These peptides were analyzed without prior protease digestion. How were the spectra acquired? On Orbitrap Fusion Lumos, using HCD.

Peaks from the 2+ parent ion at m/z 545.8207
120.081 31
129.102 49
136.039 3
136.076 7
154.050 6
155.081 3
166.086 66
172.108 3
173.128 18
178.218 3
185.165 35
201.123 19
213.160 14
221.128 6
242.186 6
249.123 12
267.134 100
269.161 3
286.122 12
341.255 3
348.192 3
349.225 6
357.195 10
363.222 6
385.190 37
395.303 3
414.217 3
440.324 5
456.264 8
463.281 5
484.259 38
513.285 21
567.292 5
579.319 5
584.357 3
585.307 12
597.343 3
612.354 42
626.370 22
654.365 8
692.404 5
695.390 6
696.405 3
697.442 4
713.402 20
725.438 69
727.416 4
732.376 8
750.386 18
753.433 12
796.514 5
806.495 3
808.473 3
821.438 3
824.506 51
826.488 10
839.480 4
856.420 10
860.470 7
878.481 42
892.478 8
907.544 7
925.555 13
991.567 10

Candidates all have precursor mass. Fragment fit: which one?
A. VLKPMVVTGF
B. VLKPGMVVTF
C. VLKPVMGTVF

B: VLKPGMVVTF.

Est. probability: 99%
Fragment ions: {"y(1) +F": 166.09, "y(2) +T": 267.13, "y(7)": 750.39, "y(8) +K": 878.48, "y(9) +L": 991.57, "b(2) +VL": 213.16, "b(3) +K": 341.26, "b(6) +PGM": 626.37, "b(7) +V": 725.44, "b(7)++": 363.22, "b(8) +V": 824.51, "b(9) +T": 925.56, "b(9)++": 463.28, "y(2)-H2O": 249.12, "y(3)-H2O": 348.19, "y(7)-H2O": 732.38, "y(8)-H2O": 860.47, "b(8)-H2O": 806.50, "b(9)-H2O": 907.54, "a(2)": 185.17, "a(7)": 697.44, "a(8)": 796.51, "int(PG)": 155.08, "int(VT-CO)": 173.13, "int(VT)": 201.12, "int(LK)": 242.19, "int(PGM)": 286.12, "int(PGMV)": 385.19, "int(KPGM)": 414.22, "int(PGMVV)": 484.26, "int(PGMVVT)": 585.31, "F immonium": 120.08}